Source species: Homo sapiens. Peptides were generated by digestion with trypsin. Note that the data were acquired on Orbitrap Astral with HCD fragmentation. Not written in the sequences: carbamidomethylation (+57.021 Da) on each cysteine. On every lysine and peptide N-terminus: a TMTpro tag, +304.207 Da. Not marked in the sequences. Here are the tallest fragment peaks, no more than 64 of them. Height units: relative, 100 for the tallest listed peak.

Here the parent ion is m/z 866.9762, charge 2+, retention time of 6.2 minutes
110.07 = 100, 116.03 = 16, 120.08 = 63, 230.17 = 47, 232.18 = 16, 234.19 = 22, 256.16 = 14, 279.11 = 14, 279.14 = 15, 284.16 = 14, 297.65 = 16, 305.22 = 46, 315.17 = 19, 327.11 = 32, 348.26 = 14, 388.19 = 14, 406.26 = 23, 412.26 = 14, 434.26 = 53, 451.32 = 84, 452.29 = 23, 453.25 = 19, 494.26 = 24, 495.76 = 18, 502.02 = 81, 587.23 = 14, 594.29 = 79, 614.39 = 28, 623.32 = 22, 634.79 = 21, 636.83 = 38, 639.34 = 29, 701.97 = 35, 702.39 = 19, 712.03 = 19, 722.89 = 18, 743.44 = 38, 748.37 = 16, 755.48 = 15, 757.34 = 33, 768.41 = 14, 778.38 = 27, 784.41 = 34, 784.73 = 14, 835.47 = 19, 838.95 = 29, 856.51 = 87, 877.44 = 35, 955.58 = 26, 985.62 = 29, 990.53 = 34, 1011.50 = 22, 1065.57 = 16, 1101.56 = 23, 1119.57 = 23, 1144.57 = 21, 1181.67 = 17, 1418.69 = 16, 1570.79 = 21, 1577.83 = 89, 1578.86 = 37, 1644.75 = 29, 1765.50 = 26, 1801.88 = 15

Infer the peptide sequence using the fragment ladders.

Precursor at m/z 866.9762 and 2+, hence neutral mass 1731.938 Da.

For the y series, read from the C-terminus and start from water plus a proton (19.018):
y1 451.32: +432.30 = K(+304.21)
y2 614.39: +163.07 = Y
y3 743.44: +129.05 = E
y4 856.51: +113.07 = L/I
y5 955.58: +99.07 = V
From the final y ion to the full peptide (MH+): 777.37 = a gap of unknown composition

Series: b; read from: N-terminus; start: a proton (1.007):
b1 434.26: +433.25 = E with the terminal +304.21
b2 594.29: +160.03 = C(+57.02)
b4 778.38: +184.09 = a gap that fits P + S (order open)
b5 877.44: +99.06 = V
b6 990.53: +113.09 = L/I
b7 1119.57: +129.04 = E
Subtract the last b ion from the whole peptide (MH+, less water): 595.36 = a gap that fits K(+304.21) + Y (order open)

These steps get as far as EC<gap 184.09>VLEYK, leaving the gaps open. L stands for leucine or isoleucine, which have the same mass.

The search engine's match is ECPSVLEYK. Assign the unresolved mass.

The gap of 184.09 is PS, calculated 184.085.
The whole peptide comes to 1731.936 Da, against 1731.938 measured.

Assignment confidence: 99%
Fragment annotation: 305.22 = tag ion, 406.26 = a1, 434.26 = b1, 451.32 = y1, 594.29 = b2, 614.39 = y2, 743.44 = y3, 778.38 = b4, 856.51 = y4, 877.44 = b5, 955.58 = y5, 990.53 = b6, 1101.56 = b7-H2O, 1119.57 = b7